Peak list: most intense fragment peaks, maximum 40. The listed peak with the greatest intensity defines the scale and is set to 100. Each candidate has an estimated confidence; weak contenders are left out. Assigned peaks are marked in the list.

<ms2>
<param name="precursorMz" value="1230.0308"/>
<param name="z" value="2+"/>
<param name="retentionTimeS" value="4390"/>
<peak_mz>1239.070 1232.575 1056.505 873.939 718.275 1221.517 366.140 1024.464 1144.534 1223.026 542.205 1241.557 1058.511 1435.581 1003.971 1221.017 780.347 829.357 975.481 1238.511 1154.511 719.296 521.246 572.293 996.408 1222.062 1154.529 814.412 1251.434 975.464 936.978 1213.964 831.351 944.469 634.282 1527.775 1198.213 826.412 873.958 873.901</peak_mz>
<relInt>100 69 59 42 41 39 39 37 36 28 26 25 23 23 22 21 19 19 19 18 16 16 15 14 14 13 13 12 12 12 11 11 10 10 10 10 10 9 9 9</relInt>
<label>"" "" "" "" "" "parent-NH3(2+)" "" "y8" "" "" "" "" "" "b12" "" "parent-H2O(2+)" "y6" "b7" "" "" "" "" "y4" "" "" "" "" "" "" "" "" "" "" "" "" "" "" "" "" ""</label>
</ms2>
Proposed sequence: YFTSC[Carbamidomethyl]GLQEGYEPFC[Carbamidomethyl]VNMTR (prob. 60%) or something unlisted (prob. 40%)

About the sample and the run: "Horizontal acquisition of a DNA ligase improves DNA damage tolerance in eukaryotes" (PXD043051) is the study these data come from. Sampled organism(s): Adineta vaga. Protein digestion was performed with trypsin. Mass spectrometer: timsTOF Pro.